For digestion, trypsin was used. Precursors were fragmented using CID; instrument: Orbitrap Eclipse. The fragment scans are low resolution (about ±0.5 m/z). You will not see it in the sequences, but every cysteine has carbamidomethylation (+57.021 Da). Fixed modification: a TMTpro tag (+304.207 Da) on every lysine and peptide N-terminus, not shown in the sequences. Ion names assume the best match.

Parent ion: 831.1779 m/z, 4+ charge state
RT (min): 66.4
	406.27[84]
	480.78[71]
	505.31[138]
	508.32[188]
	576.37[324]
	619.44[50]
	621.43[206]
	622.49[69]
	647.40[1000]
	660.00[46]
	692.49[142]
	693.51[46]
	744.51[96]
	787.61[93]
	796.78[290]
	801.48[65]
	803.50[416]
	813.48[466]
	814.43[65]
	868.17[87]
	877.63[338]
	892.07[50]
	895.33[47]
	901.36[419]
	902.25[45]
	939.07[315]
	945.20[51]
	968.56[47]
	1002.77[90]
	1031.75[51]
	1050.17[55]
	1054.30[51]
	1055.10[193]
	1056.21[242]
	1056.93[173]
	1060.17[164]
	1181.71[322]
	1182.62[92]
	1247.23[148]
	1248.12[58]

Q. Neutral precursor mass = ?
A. It comes to 3320.682 Da, via (m/z − 1.00728) × 4.

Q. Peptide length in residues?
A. Its length is 20 residues.

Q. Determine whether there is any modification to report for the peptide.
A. None to report.

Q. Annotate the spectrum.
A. 508.32 -> y_2; 621.43 -> y_3; 692.49 -> y_4; 480.78 -> y_6 2+; 660.00 -> y_9 2+; 647.40 -> b_8 2+; 945.20 -> b_10 2+; 1002.77 -> b_11 2+; 1060.17 -> b_12 2+; 1181.71 -> b_14 2+; 1247.23 -> b_15 2+; 877.63 -> b_16 3+; 901.36 -> b_17 3+; 939.07 -> b_18 3+; 803.50 -> b_4-H2O; 622.49 -> y_3 isotope; 693.51 -> y_4 isotope

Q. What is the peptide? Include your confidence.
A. DWQSETIEYKDDQDMHALGK
Match confidence: almost certain, 99%

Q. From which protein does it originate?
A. Cordon-bleu protein-like 1 (COBLL1, Q53SF7), residues 747 to 766.

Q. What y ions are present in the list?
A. y2, y3, y4, y6 and y9.

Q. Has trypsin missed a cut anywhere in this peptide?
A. 1, after K10.

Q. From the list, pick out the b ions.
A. b8, b10, b11, b12, b14, b15, b16, b17 and b18.